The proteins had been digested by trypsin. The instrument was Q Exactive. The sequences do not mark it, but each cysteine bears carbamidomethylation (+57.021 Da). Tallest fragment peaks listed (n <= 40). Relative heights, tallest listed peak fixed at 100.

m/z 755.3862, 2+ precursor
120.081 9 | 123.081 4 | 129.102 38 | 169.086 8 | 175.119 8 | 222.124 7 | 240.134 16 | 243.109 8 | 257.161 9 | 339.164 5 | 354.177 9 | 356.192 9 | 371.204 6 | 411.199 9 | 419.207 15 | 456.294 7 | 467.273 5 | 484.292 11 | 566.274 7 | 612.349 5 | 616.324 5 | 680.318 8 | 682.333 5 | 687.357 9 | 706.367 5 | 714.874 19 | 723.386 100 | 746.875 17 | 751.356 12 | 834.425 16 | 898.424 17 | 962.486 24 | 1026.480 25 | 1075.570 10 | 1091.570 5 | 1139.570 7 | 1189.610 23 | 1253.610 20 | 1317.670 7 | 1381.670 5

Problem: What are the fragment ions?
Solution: 175.12 -> y1 +R, 419.21 -> y3 +PM[+15.9949], 566.27 -> y4 +F, 680.32 -> y5 +N, 751.36 -> y6 +A, 898.42 -> y7 +F, 1026.48 -> y8 +Q, 1139.57 -> y9 +I, 1253.61 -> y10 +N, 1381.67 -> y11 +Q, 257.16 -> b2 +KQ, 371.20 -> b3 +N, 484.29 -> b4 +I, 612.35 -> b5 +Q, 1091.57 -> b9, 616.32 -> y5-CH4SO, 687.36 -> y6-CH4SO, 834.43 -> y7-CH4SO, 962.49 -> y8-CH4SO, 1075.57 -> y9-CH4SO, 1189.61 -> y10-CH4SO, 1317.67 -> y11-CH4SO, 240.13 -> b2-NH3, 354.18 -> b3-NH3, 456.29 -> a4, 723.39 -> parent-CH4SO^2, 746.88 -> parent-NH3^2, 356.19 -> int. QNI, 120.08 -> F immonium

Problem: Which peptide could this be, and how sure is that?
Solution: KQNIQFANFPM[+15.9949]R, probability 99%

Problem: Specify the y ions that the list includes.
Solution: y1, y3, y4, y5, y6, y7, y8, y9, y10 and y11.